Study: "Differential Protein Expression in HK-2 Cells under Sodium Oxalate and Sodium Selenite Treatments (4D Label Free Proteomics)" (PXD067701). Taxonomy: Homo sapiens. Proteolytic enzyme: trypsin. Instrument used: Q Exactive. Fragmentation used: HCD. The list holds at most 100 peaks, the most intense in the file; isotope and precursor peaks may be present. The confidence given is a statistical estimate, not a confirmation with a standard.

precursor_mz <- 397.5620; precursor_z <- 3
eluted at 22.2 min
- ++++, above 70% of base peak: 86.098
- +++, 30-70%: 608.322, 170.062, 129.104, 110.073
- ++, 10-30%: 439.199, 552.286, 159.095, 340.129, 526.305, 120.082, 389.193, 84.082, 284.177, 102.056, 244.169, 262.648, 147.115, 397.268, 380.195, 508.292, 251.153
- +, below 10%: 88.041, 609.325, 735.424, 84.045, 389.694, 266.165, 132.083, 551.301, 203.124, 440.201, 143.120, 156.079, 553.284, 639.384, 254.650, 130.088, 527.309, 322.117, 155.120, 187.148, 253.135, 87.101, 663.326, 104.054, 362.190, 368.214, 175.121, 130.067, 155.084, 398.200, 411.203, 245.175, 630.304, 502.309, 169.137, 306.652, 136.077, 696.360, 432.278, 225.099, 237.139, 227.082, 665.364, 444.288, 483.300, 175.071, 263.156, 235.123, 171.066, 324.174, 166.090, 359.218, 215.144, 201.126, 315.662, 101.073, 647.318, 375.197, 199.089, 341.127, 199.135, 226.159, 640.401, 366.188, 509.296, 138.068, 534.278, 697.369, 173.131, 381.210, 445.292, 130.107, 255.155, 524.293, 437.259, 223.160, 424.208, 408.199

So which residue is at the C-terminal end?
K, that is, lysine.

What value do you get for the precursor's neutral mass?
1189.664 Da, where the mass equals 3 times (m/z − 1.00728).

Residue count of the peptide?
Residue count: 10.

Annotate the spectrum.
147.12 [y1 +K], 284.18 [y2 +H], 199.14 [y3 2+ +L], 526.31 [y4 +E], 639.38 [y5 +I], 359.22 [y9 3+], 340.13 [b3 +DSH], 439.20 [b4 +V], 552.29 [b5 +L], 665.36 [b6 +I], 129.10 [y1-H2O], 130.09 [y1-NH3], 266.17 [y2-H2O], 508.29 [y4-H2O], 254.65 [y4-H2O 2+], 322.12 [b3-H2O], 534.28 [b5-H2O], 88.04 [a1], 175.07 [a2], 411.20 [a4], 524.29 [a5], 380.20 [internal ELH], 437.26 [internal SHVL], 84.05 [imm. E-H2O], 84.08 [imm. K-NH3], 86.10 [imm. L/I], 102.06 [imm. E], 110.07 [imm. H], 87.10 [imm. L/I isotope], 130.11 [y1-H2O isotope], 255.16 [y4-H2O 2+ isotope], 440.20 [b4 isotope], 509.30 [y4-H2O isotope], 527.31 [y4 isotope], 553.28 [b5 isotope]

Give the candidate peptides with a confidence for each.
DSHVLIELHK
Estimated confidence: 0.99